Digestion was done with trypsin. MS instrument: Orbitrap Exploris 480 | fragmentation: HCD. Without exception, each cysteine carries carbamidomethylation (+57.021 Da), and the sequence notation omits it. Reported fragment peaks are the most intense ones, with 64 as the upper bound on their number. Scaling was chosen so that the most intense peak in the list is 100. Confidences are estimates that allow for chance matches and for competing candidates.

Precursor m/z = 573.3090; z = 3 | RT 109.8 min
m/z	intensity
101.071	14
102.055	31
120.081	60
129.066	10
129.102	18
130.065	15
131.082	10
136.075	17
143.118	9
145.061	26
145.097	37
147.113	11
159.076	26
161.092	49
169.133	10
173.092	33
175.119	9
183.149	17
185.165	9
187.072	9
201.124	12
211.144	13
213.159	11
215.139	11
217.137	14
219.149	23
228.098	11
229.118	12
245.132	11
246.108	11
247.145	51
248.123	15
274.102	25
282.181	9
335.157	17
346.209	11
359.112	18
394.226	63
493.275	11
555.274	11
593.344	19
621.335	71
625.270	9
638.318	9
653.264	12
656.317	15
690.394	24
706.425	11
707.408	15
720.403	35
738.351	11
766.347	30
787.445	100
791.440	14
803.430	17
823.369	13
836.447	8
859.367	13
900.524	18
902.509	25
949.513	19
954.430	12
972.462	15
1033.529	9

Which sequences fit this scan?
SGEPLATIGTAVGAFAQK (confidence 99%)

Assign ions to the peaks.
147.113 y1 +K
346.209 y3 +AQ
493.275 y4 +F
247.145 y4++
621.335 y6 +GA
720.403 y7 +V
791.440 y8 +A
949.513 y10 +GT
145.061 b2 +SG
274.102 b3 +E
555.274 b6 +PLA
656.317 b7 +T
129.102 y1-H2O
638.318 b7-H2O
246.108 a3
282.181 PLA internal
101.071 imm. Q
102.055 imm. E
120.081 imm. F
Likely interfering peptide: FVIPPFTAVR/2 at m/z 573.84, with y1 175.119, y5 593.344, y6 690.394, y7 787.445, y8 900.524